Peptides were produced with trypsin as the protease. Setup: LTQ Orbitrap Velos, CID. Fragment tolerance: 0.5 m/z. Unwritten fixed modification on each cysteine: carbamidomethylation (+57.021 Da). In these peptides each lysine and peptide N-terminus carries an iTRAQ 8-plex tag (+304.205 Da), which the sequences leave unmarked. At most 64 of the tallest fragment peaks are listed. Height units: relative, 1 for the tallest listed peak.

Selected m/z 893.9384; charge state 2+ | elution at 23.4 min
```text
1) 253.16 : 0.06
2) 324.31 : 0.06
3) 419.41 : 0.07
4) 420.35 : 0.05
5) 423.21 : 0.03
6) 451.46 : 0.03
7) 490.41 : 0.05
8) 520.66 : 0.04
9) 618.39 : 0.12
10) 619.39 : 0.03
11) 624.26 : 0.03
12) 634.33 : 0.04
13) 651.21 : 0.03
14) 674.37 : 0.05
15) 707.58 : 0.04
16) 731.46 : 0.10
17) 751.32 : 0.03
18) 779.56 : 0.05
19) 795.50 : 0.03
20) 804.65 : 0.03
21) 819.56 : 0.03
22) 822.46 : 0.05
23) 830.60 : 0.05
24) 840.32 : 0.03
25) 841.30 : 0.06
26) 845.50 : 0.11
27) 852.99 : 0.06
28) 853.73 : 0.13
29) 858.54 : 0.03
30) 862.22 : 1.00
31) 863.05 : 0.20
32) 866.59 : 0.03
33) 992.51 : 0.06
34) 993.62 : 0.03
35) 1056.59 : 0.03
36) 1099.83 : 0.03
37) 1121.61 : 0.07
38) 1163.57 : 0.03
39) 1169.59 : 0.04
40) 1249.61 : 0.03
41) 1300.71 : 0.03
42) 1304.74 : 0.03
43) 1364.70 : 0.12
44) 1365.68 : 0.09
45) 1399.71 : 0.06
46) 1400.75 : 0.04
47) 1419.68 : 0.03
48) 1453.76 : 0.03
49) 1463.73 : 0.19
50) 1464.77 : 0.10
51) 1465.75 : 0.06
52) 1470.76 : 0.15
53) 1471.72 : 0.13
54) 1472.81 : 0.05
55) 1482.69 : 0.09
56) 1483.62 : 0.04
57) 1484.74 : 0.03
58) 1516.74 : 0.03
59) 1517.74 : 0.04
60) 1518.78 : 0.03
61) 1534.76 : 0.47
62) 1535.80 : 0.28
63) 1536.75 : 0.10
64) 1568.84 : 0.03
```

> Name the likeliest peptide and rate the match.
#1 NAQLNM[+15.9949]EQDVAPH, probability 0.99

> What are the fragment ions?
ion	m/z
y2	253.16
y3	324.31
b1	419.41
y4	423.21
b2	490.41
b3	618.39
b3 isotope	619.39
b4	731.46
y7	795.50
b5	845.50
b6	992.51
b6 isotope	993.62
y9	1056.59
b7	1121.61
y10	1169.59
b8	1249.61
b9	1364.70
b9 isotope	1365.68
b10	1463.73
b10 isotope	1464.77
b11-H2O	1516.74
b11-NH3	1517.74
b11-NH3 isotope	1518.78
b11	1534.76
b11 isotope	1535.80

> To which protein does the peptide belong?
Nicotinamide phosphoribosyltransferase (Nampt, Q80Z29, Rattus norvegicus), residues 479 to 491.

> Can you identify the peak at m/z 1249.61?
Peak at m/z 1249.61, assigned b8: the first 8 residues (NAQLNMEQ), charge 1+.

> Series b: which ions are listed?
b1, b2, b3, b4, b5, b6, b7, b8, b9, b10 and b11.

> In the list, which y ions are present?
y2, y3, y4, y7, y9 and y10.